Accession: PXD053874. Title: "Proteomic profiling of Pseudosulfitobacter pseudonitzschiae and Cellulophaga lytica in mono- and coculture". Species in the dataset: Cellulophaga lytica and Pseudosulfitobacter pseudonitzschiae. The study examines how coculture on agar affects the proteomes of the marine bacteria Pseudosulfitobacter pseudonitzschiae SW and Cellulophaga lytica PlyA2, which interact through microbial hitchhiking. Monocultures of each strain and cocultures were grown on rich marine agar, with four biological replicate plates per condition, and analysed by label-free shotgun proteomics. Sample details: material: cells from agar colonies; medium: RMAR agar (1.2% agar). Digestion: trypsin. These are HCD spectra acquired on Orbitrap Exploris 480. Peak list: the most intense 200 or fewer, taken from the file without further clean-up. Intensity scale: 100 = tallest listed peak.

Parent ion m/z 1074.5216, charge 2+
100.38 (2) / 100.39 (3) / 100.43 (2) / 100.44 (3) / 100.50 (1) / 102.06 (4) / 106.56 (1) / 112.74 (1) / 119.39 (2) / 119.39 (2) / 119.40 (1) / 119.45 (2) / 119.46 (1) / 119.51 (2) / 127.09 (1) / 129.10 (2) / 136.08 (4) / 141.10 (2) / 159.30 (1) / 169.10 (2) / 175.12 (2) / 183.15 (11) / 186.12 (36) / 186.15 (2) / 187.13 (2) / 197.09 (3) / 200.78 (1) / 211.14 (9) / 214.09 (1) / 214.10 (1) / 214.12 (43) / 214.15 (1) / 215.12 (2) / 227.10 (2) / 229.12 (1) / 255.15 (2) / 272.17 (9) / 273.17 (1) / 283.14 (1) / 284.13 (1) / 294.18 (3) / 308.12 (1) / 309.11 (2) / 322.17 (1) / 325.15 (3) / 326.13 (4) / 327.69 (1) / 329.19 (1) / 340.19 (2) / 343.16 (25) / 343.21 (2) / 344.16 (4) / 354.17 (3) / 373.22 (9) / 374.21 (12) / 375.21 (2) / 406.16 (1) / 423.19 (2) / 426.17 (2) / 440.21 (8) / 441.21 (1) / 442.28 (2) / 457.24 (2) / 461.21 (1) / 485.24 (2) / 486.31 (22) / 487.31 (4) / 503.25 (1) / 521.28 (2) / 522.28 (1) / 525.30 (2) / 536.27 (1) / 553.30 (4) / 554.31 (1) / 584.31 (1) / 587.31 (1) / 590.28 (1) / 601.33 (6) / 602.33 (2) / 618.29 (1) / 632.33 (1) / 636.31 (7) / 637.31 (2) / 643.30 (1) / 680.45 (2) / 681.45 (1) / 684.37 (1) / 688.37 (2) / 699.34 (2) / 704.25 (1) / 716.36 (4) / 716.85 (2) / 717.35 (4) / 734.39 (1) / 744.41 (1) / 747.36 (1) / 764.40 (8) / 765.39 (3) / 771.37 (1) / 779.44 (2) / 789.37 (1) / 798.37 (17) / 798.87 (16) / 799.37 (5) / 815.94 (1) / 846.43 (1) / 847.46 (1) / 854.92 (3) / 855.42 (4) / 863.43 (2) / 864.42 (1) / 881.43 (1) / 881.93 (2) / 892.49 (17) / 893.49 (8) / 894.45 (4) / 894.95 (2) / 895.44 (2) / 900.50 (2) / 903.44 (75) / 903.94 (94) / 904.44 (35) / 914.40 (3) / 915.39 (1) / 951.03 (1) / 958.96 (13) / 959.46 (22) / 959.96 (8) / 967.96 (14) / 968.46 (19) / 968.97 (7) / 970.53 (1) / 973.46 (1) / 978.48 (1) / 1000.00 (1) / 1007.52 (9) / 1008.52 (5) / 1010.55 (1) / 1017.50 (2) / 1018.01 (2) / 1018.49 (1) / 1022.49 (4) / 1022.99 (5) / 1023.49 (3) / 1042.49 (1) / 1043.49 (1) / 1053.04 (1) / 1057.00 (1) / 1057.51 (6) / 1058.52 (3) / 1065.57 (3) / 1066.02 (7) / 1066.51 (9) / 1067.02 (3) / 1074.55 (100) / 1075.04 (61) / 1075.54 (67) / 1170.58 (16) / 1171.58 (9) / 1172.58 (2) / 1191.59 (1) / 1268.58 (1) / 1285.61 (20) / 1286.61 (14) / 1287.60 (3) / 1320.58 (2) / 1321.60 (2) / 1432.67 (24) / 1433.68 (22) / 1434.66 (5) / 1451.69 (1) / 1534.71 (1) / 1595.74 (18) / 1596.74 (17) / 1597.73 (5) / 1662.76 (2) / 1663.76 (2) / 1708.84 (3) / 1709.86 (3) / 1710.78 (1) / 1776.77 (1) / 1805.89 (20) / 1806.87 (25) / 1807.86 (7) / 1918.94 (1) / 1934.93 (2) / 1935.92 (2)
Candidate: NVEPIYFDYDKYDITPR
Confidence in the match: 99%
Molecular formula: C100H142N22O31
Monoisotopic mass: 2147.0211 Da
Matched intensity: 65%
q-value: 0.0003
Source protein: OmpA/MotB domain protein (Celly_3258, F0RF59)
Residues: 523-539
Organism: Cellulophaga lytica
Neutral mass: 2147.029 Da
Cleavage: one end was not made by the enzyme
Stretches of unproven order: none
Annotation: 102.06 imm(E), 136.08 imm(Y), 175.12 y1, 183.15 int PI-28, 186.12 a2, 187.13 a2 M+1, 197.09 b2-17, 211.14 int PI, 214.12 b2, 215.12 b2 M+1, 227.10 int EP, 229.12 int VE, 255.15 y2-17, 272.17 y2, 273.17 y2 M+1, 322.17 int EPI-18, 325.15 b3-18, 326.13 b3-17, 340.19 int EPI, 343.16 b3, 344.16 b3 M+1, 373.22 y3, 374.21 int PIY, 375.21 int PIY M+1, 423.19 b4-17, 426.17 int YFD, 440.21 b4, 441.21 b4 M+1, 486.31 y4, 487.31 y4 M+1, 503.25 int EPIY, 521.28 int PIYF, 522.28 int PIYF M+1, 525.30 a5, 536.27 b5-17, 553.30 b5, 584.31 y5-17, 601.33 y5, 602.33 y5 M+1, 636.31 int PIYFD, 637.31 int PIYFD M+1, 643.30 y10^2+, 688.37 a6, 699.34 b6-17, 716.36 b6, 716.85 y11^2+, 764.40 y6, 789.37 y12-18^2+, 798.37 y12^2+, 798.87 y12^2+ M+1, 799.37 int PIYFDY, 854.92 y13^2+, 855.42 y13^2+ M+1, 863.43 b7, 892.49 y7, 893.49 y7 M+1, 903.44 y14^2+, 903.94 y14^2+ M+1, 904.44 y14^2+ M+2, 958.96 y15-18^2+, 959.46 y15-17^2+, 959.96 y15-17^2+ M+1, 967.96 y15^2+, 968.46 y15^2+ M+1, 968.97 y15^2+ M+2, 1007.52 y8, 1008.52 y8 M+1, 1017.50 y16^2+, 1018.01 y16^2+ M+1, 1170.58 y9, 1171.58 y9 M+1, 1172.58 y9 M+2, 1268.58 y10-17, 1285.61 y10, 1286.61 y10 M+1, 1432.67 y11, 1433.68 y11 M+1, 1595.74 y12, 1596.74 y12 M+1, 1597.73 y12 M+2, 1708.84 y13, 1805.89 y14, 1934.93 y15, 1935.92 y15 M+1